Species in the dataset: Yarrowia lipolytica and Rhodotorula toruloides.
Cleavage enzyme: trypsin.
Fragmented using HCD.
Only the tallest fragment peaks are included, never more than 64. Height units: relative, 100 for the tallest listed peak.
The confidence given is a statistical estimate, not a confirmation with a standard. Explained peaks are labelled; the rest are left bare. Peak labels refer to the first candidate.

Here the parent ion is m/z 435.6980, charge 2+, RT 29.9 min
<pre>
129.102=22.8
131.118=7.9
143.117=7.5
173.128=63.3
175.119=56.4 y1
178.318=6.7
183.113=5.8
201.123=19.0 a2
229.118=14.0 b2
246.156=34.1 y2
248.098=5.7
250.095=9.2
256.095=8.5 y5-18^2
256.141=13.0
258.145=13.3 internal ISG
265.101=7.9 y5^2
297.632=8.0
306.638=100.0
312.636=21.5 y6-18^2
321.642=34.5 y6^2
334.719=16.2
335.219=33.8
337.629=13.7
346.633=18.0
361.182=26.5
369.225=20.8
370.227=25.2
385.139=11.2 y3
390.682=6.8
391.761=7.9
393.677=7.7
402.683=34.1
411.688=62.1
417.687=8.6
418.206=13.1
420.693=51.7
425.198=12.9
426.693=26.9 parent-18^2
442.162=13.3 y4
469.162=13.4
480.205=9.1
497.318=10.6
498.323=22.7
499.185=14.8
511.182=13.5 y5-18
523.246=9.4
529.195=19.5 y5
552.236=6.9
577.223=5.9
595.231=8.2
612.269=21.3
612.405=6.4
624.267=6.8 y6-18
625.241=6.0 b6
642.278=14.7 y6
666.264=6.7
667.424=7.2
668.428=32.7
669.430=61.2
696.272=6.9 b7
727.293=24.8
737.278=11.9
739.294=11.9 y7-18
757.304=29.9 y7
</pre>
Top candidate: LDISGDAR + an aluminium ion in place of three protons (+23.958 Da) (site open)
Match probability: 90%